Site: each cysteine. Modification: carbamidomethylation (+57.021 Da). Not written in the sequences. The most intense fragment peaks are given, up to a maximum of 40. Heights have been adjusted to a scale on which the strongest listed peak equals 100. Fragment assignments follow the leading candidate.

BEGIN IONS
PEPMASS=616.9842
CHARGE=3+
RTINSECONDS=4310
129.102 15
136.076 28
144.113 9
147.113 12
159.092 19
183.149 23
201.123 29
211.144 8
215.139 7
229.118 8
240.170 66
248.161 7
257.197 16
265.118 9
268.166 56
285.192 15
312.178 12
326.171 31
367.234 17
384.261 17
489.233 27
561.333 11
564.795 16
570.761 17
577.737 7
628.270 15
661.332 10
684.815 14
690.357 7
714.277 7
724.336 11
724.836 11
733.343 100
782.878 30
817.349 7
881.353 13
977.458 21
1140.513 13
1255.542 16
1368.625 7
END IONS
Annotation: 147.113 -> y1 | 248.161 -> y2 | 561.333 -> y5 | 977.458 -> y9 | 489.233 -> y9^2 | 1140.513 -> y10 | 570.761 -> y10^2 | 1255.542 -> y11 | 628.270 -> y11^2 | 1368.625 -> y12 | 684.815 -> y12^2 | 733.343 -> y13^2 | 782.878 -> y14^2 | 285.192 -> b2 | 384.261 -> b3 | 129.102 -> y1-H2O | 724.336 -> y13-H2O^2 | 724.836 -> y13-NH3^2 | 268.166 -> b2-NH3 | 367.234 -> b3-NH3 | 144.113 -> a1 | 257.197 -> a2 | 183.149 -> internal-PL-CO | 201.123 -> internal-LD-CO | 211.144 -> internal-PL | 229.118 -> internal-LD | 326.171 -> internal-PLD | 136.076 -> immonium Y
Ranked matches:
* [+43.0058]-KLVPLDYGEDDKNATK: almost certain
Elemental formula: C80H129N21O29; Precursor mass error: +2.3 ppm; Backbone bonds with an ion: 9 of 15; Protein match: RNA-binding protein 25 (RBM25, P49756); Measured neutral mass: 1847.931 Da; Residues the ladder does not order: K1-L2, G8-D11, K12-A14

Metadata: The specimen is from Homo sapiens. Recorded for this sample: strain: LoVo. Cleaved with trypsin. Spectra were acquired by HCD fragmentation.